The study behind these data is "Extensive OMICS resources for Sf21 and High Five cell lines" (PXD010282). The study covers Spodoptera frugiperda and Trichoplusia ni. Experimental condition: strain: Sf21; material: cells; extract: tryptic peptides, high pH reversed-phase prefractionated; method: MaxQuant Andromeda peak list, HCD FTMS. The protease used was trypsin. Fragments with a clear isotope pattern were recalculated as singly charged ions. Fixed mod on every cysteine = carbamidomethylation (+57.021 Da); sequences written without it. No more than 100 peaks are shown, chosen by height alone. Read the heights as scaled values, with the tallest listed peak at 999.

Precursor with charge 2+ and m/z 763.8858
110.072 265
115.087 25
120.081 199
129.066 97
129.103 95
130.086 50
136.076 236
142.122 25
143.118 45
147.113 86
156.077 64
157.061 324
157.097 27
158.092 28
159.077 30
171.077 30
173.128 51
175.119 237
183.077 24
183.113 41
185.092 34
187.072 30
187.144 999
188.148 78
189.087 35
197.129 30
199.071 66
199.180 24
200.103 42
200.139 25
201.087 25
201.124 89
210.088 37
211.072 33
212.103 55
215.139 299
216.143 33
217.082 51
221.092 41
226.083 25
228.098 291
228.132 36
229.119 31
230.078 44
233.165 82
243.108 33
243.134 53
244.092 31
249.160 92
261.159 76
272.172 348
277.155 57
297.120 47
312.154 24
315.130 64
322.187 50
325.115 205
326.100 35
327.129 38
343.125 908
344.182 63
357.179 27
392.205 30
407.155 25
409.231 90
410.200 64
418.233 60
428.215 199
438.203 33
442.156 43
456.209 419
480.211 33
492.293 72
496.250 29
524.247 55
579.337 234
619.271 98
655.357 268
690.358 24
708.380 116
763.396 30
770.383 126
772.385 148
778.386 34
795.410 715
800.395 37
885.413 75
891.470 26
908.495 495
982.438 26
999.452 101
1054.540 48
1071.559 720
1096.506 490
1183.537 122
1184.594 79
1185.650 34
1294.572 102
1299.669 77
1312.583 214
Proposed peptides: {"[+27.9949]-QADIYISEGLHPR": "fairly confident, 90%"}
Monoisotopic mass: 1525.7525 Da | Precursor mass error: +3.0 ppm | Share of listed intensity explained: 58% | Cleavages seen: 11 of 12 | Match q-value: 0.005
Peaks accounted for:
  110.072 immonium H
  129.066 a1
  136.076 immonium Y
  157.061 b1
  158.092 y1-NH3
  159.077 int(AD-CO)
  173.128 int(IS-CO)
  175.119 y1
  183.113 int(IS-H2O)
  187.072 int(AD)
  189.087 int(SE-CO)
  199.071 int(SE-H2O)
  200.103 a2
  201.124 int(IS)
  210.088 b2-H2O
  211.072 b2-NH3
  217.082 int(SE)
  228.098 b2
  229.119 int(DI)
  249.160 int(IY-CO)
  272.172 y2
  277.155 int(IY)
  315.130 a3
  325.115 b3-H2O
  326.100 b3-NH3
  343.125 b3
  392.205 y3-NH3
  409.231 y3
  428.215 a4
  438.203 b4-H2O
  456.209 b4
  579.337 y5
  619.271 b5
  708.380 y6
  778.386 y7-NH3
  795.410 y7
  891.470 y8-NH3
  908.495 y8
  1054.540 y9-NH3
  1071.559 y9
  1299.669 y11